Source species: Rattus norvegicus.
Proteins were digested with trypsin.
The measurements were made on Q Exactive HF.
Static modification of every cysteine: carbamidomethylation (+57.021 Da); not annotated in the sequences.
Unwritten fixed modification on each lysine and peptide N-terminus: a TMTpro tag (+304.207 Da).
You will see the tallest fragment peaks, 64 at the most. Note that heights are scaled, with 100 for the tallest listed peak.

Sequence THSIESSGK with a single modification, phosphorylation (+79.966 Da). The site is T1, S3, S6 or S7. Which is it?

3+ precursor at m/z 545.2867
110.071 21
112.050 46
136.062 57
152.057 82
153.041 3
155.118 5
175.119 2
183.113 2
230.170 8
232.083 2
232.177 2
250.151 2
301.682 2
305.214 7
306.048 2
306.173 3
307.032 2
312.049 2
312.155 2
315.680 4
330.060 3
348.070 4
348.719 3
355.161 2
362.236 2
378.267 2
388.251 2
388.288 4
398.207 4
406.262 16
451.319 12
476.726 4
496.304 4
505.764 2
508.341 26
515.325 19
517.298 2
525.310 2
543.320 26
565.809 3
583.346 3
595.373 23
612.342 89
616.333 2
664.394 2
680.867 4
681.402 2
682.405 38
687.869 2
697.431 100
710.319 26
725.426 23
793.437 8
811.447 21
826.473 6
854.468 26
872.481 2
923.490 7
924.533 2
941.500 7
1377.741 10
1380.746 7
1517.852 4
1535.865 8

The site turns out to be S3: THS[+79.9663]IESSGK. The observation of b1 at 406.262 and b2 at 543.320 is consistent with S3 and inconsistent with T1. With the modification on S3 there is a fit to y4 at 682.405, b3 at 710.319 and y5 at 811.447; with it on S6 there is not. For y3 at 595.373, y4 at 682.405 and b3 at 710.319, S3 gives a match and placement on S7 gives none.

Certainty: almost certain, 99%
Peak annotations:
  451.32 y1
  508.34 y2
  595.37 y3
  682.41 y4
  811.45 y5
  924.53 y6
  406.26 b1
  543.32 b2
  710.32 b3
  476.73 b5++
  664.39 y4-H2O
  793.44 y5-H2O
  565.81 y8-H3PO4++
  525.31 b2-H2O
  612.34 b3-H3PO4
  725.43 b4-H3PO4
  854.47 b5-H3PO4
  941.50 b6-H3PO4
  378.27 a1
  515.33 a2
  110.07 imm. H
  305.21 intact tag